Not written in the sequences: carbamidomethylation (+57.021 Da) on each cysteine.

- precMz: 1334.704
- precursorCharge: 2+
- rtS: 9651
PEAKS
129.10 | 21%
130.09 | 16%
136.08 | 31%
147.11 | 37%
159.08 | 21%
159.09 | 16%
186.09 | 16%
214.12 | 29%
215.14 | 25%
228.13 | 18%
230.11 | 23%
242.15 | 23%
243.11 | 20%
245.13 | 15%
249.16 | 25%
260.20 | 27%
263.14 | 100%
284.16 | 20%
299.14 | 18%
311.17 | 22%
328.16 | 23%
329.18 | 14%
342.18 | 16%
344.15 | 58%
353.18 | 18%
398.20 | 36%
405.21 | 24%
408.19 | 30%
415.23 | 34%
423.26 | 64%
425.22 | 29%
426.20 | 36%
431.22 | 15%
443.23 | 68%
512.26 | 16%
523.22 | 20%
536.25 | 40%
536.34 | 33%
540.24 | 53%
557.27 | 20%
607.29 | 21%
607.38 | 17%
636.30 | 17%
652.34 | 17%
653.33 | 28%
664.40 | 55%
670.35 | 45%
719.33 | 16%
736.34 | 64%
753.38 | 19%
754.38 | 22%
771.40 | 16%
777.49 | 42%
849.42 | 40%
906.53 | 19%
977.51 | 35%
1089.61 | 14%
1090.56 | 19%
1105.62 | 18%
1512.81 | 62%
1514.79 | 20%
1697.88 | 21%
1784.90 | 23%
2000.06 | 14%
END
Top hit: TGANVNLTLSGQPFYQAELGAIYIK [very high]
Modifications: none
Matched intensity: 72%
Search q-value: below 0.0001
From protein: Lipoprotein (PMI1098, B4ETN0)
Matched peaks:
147.11 → y1
260.20 → y2
423.26 → y3
536.34 → y4
607.38 → y5
664.40 → y6
777.49 → y7
906.53 → y8
1105.62 → y10
1512.81 → y13
1697.88 → y15
1784.90 → y16
159.08 → b2
230.11 → b3
344.15 → b4
443.23 → b5
557.27 → b6
670.35 → b7
771.40 → b8
129.10 → y1-18
130.09 → y1-17
425.22 → b5-18
426.20 → b5-17
540.24 → b6-17
652.34 → b7-18
653.33 → b7-17
753.38 → b8-18
754.38 → b8-17
415.23 → a5
186.09 → internal-AN
214.12 → internal-NV
215.14 → internal-LT
228.13 → internal-NL
242.15 → internal-LGA
243.11 → internal-GAN
245.13 → internal-PF
311.17 → internal-NLT-18
328.16 → internal-NVN
329.18 → internal-NLT
342.18 → internal-GANV
405.21 → internal-GAIY
408.19 → internal-PFY
536.25 → internal-QPFY
607.29 → internal-PFYQA
136.08 → Y immonium

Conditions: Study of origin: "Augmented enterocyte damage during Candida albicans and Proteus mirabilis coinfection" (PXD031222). The study covers Candida albicans and Proteus mirabilis HI4320. Experimental condition: strain: HI4320; medium: KBM cell culture medium; treatment: none (unconditioned medium); time: 5 h. Protease used: trypsin. Acquired on Q Exactive HF.